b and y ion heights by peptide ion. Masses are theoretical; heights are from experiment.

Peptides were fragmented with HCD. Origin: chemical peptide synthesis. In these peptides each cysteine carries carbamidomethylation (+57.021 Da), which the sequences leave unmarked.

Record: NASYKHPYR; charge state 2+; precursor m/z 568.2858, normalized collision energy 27
175.119 18 y1+
186.087 29 b2+
273.119 9 b3+
286.651 2 y4++
338.182 3 y2+
350.698 5 y5++
432.230 8 y6++
435.235 69 y3+
436.183 5 b4+
475.746 59 y7++
511.264 26 y8++
564.278 7 b5+
572.294 100 y4+
700.389 31 y5+
863.452 28 y6+
950.484 43 y7+
961.453 7 b8+

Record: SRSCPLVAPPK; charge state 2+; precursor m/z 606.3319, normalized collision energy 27
244.166 14 y2+
341.218 93 y3+
400.708 7 b7++
412.255 14 y4+
436.226 14 b8++
800.408 21 b7+
871.445 100 b8+

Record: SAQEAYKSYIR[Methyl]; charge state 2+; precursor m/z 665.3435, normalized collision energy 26
159.076 14 b2+
189.135 21 y1+
287.135 21 b3+
302.219 5 y2+
416.178 26 b4+
457.758 6 y7++
465.282 9 y3+
487.215 30 b5+
522.280 21 y8++
552.314 50 y4+
586.309 100 y9++
621.828 26 y10++
650.278 16 b6+
680.409 59 y5+
778.373 2 b7+
843.472 78 y6+
865.405 5 b8+
914.509 66 y7+
1028.468 5 b9+
1043.552 53 y8+
1141.552 10 b10+
1171.611 9 y9+

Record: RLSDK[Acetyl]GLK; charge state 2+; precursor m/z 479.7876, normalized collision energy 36
147.113 56 y1+
260.197 12 y2+
270.192 4 b2+
317.218 15 y3+
321.682 5 b5++
350.193 13 b6++
357.224 4 b3+
472.251 85 b4+
487.324 27 y4+
642.357 14 b5+
689.383 6 y6+
699.378 100 b6+
802.467 5 y7+
812.462 28 b7+

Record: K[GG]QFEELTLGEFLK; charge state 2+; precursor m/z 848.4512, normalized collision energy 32
147.113 20 y1+
260.197 13 y2+
371.204 25 b2+
518.272 15 b3+
593.329 30 y5+
706.413 18 y6+
807.461 25 y7+
920.545 19 y8+
1049.588 33 y9+
1178.630 46 y10+
1325.699 100 y11+
1436.706 16 b11+
1453.757 13 y12+

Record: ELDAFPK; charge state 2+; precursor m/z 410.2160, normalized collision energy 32
147.113 19 y1+
243.134 4 b2+
244.166 100 y2+
391.234 19 y3+
462.271 7 y4+
577.298 21 y5+

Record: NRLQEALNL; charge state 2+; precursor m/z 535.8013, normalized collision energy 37
132.102 12 y1+
246.145 20 y2+
256.651 6 b4++
271.151 9 b2+
321.172 10 b5++
356.690 3 b6++
384.235 5 b3+
512.294 20 b4+
641.337 85 b5+
712.374 100 b6+
825.458 49 b7+
939.501 20 b8+

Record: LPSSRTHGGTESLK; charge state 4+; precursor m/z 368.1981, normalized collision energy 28
147.113 11 y1+
260.197 3 y2+
347.229 6 y3+
420.549 8 y12+++
447.233 11 b9++
452.900 100 y13+++
476.271 2 y4+
562.278 1 b11++
577.319 1 y5+
586.805 13 y11++
605.794 3 b12++
630.321 51 y12++
634.341 2 y6+
691.362 8 y7+